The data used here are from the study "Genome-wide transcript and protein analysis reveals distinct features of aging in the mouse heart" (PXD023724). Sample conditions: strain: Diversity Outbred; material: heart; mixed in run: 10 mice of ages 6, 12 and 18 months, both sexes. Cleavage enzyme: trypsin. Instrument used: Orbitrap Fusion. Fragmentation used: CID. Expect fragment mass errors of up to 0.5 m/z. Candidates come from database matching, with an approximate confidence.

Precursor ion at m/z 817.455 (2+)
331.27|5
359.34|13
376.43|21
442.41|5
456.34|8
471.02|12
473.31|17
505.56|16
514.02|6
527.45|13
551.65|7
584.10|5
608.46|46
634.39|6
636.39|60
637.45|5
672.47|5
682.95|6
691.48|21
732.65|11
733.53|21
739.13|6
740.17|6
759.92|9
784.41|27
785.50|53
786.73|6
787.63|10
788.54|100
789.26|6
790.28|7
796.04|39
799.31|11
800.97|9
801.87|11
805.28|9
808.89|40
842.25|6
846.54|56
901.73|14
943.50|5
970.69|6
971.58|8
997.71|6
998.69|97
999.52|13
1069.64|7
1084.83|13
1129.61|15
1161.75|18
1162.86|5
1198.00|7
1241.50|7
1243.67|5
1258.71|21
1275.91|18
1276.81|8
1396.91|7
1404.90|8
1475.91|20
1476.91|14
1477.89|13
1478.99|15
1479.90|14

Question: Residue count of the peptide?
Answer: Residues: 9.

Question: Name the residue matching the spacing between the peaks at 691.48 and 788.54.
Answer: Spacing 97.06 -> proline (P), residue mass 97.05.

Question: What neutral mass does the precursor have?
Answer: By the relation M = (m/z − 1.00728) × 2, M is 1632.895 Da.

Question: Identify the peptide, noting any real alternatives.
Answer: (tmt)-ENYPLPWEK(tmt) (99%)

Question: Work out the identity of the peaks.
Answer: 788.54 is y4, 998.69 is y6, 636.39 is b3, 846.54 is b5, 608.46 is a3, 808.89 is prec-H2O++, 733.53 is b4, 691.48 is y3, 1258.71 is b8, 376.43 is y1, 1161.75 is y7, 1275.91 is y8, 473.31 is b2, 505.56 is y2, 1129.61 is b7, 901.73 is y5, 359.34 is b1, 999.52 is y6 isotope, 456.34 is b2-NH3, 1276.81 is y8 isotope, 442.41 is y5-H2O++, 637.45 is b3 isotope, 943.50 is b6, 1162.86 is y7 isotope, 331.27 is a1

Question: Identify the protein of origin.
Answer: Phosphatidylinositol-glycan-specific phospholipase D (Gpld1, O70362), residues 102 to 110.

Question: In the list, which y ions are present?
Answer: y1, y2, y3, y4, y5, y6, y7 and y8.

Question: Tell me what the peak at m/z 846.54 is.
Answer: The ion observed at m/z 846.54 is b5. It represents the first 5 residues (ENYPL), charge 1+.